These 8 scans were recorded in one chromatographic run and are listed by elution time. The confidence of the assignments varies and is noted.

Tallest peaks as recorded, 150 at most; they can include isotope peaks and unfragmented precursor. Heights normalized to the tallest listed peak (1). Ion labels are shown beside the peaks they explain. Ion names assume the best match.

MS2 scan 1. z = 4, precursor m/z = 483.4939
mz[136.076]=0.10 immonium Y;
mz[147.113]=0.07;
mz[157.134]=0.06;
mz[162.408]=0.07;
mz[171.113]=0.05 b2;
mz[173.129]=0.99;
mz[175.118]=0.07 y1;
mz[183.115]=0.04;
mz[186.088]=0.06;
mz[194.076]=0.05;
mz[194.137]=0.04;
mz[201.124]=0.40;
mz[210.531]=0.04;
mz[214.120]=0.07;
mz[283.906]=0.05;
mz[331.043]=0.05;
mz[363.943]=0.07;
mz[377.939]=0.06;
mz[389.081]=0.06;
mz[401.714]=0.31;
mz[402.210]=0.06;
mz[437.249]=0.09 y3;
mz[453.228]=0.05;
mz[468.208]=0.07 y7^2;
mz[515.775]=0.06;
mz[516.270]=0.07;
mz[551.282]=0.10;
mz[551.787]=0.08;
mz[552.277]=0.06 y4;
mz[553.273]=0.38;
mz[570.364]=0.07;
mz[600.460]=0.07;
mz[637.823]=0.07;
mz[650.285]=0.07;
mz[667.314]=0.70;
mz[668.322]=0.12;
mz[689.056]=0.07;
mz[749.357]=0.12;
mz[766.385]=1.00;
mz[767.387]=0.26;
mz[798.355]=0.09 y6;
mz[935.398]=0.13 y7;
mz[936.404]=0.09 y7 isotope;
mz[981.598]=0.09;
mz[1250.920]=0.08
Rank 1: LGQSEAAPLKHDMDVYR isolated at M+1
Estimated probability: 85%
Monoisotopic mass: 1928.9414 Da

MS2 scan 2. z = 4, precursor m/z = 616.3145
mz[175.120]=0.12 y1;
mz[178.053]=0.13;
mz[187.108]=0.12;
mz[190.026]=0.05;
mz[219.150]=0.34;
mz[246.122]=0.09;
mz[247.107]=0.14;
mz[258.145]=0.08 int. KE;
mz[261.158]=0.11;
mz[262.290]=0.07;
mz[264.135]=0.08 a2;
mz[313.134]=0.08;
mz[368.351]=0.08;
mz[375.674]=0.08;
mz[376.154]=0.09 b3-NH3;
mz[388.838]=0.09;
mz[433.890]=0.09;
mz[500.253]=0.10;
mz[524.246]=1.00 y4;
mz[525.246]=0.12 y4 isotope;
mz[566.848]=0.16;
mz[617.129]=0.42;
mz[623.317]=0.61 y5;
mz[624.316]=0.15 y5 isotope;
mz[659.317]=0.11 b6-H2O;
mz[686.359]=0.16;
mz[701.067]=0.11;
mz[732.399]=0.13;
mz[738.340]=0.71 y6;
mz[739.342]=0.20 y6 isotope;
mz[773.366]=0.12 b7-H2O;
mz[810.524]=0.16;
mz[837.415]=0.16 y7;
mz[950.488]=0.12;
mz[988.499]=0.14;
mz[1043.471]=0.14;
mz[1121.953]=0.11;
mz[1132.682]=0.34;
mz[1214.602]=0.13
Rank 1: QYTGINNISKKEFTVDVGYER isolated at M+1
Estimated probability: 90%
Monoisotopic mass: 2460.2285 Da

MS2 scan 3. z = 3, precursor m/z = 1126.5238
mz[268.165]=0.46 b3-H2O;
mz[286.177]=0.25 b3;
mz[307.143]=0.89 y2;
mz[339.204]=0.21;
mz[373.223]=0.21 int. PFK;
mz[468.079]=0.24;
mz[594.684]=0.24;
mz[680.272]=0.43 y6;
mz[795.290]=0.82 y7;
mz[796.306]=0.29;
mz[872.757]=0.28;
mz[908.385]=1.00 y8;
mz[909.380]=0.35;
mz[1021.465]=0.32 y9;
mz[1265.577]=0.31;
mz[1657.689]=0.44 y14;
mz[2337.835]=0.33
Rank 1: VSVVAQSSPFKQEMLSPSEC(+57.02)YILDNGSDC(+57.02)K isolated at M+2
Estimated probability: 60%

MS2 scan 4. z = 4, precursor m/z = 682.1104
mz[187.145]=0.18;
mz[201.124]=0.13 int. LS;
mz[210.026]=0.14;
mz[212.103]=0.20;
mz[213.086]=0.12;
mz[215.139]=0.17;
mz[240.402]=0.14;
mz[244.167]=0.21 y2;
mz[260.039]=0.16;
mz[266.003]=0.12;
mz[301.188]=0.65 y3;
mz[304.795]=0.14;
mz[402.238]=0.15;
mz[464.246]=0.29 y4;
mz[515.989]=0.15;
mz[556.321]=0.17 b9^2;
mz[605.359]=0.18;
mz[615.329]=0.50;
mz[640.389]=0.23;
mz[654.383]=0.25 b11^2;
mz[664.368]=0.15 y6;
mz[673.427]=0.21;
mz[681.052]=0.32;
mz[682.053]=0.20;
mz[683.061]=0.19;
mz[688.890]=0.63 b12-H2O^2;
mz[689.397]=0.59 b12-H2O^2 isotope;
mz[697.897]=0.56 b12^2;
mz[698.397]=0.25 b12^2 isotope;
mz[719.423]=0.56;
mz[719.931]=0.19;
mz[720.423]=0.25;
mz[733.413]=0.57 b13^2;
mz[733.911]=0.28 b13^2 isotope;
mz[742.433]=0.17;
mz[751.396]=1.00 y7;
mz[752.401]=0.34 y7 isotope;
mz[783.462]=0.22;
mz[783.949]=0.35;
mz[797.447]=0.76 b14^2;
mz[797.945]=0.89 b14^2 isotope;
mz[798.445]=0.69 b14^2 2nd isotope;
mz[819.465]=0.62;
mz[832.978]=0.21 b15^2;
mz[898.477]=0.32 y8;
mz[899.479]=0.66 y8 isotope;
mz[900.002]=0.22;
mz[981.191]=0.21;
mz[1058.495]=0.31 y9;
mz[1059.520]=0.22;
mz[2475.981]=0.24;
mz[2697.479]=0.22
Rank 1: GRWLLSLREPVSAQAC(+57.02)FSSLYGPK isolated at M+3
Estimated probability: 99%
Monoisotopic mass: 2721.4061 Da

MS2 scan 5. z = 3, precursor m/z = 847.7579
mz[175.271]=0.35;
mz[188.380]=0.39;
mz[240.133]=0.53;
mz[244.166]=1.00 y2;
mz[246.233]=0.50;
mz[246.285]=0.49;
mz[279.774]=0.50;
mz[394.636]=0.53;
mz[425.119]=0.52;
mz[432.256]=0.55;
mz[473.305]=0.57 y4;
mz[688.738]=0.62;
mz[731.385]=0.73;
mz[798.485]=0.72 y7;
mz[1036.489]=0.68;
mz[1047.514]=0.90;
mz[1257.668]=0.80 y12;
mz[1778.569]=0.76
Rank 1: VEKFADDFSLMSGLDSPLDTKPK isolated at M+1
Estimated probability: 60%

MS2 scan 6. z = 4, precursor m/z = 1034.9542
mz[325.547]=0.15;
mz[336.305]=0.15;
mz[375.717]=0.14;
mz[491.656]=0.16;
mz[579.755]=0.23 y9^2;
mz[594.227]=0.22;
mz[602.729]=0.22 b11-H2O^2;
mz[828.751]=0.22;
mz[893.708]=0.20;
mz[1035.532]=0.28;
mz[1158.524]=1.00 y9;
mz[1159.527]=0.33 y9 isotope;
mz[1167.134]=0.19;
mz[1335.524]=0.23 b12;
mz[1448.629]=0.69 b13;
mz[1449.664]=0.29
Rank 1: TC(+57.02)RNPSGDC(+57.02)SSLIPALEGC(+57.02)YPNC(+57.02)PAAQPYFNEETMK isolated at M+2
Estimated probability: 55%

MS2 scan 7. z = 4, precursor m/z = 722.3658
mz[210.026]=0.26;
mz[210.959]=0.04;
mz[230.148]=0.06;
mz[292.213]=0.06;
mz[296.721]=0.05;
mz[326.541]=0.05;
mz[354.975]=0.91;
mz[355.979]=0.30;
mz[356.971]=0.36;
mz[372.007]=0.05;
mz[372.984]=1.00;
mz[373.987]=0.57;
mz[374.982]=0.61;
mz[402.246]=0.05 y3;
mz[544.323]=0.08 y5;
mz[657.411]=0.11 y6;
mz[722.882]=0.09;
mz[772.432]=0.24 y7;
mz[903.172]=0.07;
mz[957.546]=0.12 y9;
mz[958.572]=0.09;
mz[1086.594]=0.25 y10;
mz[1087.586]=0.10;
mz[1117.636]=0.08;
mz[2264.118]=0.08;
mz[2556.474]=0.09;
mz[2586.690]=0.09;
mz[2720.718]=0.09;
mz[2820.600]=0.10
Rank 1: YGITKTDMFQTVDLWEGKDLAAVQR isolated at M+1
Estimated probability: 80%
Could also be: YGITKTDMFQ(+0.98)TVDLWEGKDLAAVQR (10%)
Source protein: Transgelin (TAGL, B5X7F2)

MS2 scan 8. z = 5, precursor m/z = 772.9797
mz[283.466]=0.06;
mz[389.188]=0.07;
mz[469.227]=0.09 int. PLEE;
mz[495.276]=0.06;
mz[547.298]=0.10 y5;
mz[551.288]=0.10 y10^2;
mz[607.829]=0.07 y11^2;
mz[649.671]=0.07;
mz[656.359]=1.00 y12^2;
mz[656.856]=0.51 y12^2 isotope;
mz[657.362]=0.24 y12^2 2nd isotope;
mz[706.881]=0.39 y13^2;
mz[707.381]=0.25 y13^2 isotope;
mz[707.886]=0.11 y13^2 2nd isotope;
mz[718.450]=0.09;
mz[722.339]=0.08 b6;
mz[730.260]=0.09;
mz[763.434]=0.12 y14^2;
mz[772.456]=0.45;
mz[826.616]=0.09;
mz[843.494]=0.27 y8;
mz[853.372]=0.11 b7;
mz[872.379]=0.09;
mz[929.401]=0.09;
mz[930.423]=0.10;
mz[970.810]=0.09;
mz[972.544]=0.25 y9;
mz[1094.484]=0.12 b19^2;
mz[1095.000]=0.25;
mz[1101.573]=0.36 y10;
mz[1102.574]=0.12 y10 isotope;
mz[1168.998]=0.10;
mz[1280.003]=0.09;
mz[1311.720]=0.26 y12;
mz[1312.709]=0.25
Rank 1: IDKSDYMVGSYGPRPNEYDFLTPLEEAPKGMLAR isolated at M+1
Estimated probability: 90%
Monoisotopic mass: 3858.8597 Da

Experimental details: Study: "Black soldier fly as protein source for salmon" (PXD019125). The sample was sourced from Salmo salar. Sample details: material: skin mucus; time: 7 weeks of feeding. Digested with trypsin. Recorded with HCD fragmentation (instrument: Q Exactive).